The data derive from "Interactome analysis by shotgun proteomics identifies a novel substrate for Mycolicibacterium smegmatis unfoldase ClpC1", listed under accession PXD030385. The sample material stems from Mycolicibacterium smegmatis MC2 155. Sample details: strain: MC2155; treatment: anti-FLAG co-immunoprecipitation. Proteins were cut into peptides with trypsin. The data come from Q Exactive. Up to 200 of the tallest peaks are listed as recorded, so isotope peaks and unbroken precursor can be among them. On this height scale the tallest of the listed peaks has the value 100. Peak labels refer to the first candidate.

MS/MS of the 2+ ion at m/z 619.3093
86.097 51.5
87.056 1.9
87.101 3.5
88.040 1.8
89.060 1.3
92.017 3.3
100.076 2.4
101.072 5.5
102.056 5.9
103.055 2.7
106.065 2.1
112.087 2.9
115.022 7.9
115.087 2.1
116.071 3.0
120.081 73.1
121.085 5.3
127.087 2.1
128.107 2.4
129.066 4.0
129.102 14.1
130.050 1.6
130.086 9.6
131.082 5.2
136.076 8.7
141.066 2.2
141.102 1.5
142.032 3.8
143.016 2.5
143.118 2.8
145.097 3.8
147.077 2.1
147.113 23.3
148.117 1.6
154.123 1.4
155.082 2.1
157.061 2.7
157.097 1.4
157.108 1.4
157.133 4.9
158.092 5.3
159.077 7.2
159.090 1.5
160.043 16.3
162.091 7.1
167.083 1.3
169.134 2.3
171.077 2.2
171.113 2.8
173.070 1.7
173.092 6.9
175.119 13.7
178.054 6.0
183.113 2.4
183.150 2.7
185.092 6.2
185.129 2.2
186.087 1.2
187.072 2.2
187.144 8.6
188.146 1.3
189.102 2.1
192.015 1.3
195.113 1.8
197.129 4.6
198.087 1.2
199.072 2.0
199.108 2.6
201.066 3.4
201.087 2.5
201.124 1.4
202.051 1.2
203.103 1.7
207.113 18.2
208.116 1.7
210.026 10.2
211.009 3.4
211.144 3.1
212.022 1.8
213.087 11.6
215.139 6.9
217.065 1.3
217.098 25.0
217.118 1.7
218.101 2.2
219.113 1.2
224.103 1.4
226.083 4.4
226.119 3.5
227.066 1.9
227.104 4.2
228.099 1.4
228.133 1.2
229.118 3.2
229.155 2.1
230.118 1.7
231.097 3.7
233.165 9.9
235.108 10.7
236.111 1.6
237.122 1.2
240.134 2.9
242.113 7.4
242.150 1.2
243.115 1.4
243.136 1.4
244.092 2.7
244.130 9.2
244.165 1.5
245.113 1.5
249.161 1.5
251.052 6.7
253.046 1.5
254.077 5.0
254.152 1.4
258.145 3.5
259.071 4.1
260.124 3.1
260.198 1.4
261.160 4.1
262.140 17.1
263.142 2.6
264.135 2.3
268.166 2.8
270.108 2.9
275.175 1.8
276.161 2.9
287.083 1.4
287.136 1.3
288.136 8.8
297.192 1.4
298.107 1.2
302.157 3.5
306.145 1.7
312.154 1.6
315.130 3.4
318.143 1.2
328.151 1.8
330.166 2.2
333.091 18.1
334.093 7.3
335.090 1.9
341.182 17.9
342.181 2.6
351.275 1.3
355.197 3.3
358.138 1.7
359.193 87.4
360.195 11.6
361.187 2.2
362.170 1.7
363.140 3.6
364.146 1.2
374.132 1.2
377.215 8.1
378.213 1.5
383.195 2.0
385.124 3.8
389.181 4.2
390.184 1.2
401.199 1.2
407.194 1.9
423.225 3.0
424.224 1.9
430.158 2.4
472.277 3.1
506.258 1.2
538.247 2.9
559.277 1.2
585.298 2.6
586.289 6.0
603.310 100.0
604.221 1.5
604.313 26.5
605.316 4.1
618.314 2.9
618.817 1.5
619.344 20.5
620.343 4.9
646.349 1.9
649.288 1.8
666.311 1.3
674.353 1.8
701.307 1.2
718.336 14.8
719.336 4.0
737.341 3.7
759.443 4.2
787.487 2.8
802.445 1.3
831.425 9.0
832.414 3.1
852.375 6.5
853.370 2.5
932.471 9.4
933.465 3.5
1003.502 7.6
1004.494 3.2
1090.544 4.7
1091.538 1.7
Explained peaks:
175.119  y1 +R
377.215  y3 +TT
506.258  y4 +E
603.310  y5 +P
302.157  y5(2+)
718.336  y6 +D
831.425  y7 +L
932.471  y8 +T
1003.502  y9 +A
1090.544  y10 +S
235.108  b2 +FS
306.145  b3 +A
407.194  b4 +T
157.108  y1-18
158.092  y1-17
585.298  y5-18
586.289  y5-17
701.307  y6-17
217.098  b2-18
288.136  b3-18
389.181  b4-18
207.113  a2
131.082  int. SA-28
141.066  int. SA-18
145.097  int. AT-28
155.082  int. AT-18
159.077  int. SA
173.092  int. AT
185.092  int. DP-28
187.144  int. TL-28
197.129  int. TL-18
199.108  int. PE-28
201.124  int. LD-28
203.103  int. TT
213.087  int. DP
215.139  int. TL
227.104  int. PE
229.118  int. LD
231.097  int. ET
242.113  int. SAT-18
260.124  int. SAT
312.154  int. TLD-18
328.151  int. PET
330.166  int. TLD
86.097  L/I immonium
88.040  D immonium
102.056  E immonium
112.087  R-17 immonium
120.081  F immonium
87.101  L/I immonium+i
121.085  F immonium+i
188.146  int. TL-28+i
208.116  a2+i
218.101  b2-18+i
236.111  b2+i
243.115  int. SAT-18+i
390.184  b4-18+i
604.313  y5+i
605.316  y5+2i
719.336  y6+i
First choice: FSATLDPETTR (prob. 99%)
Chemical formula: C53H84N14O20 | Mass error: +4.4 ppm | Share of listed intensity explained: 48% | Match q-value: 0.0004 | Measured neutral mass: 1236.604 Da | Stretches of unproven order: none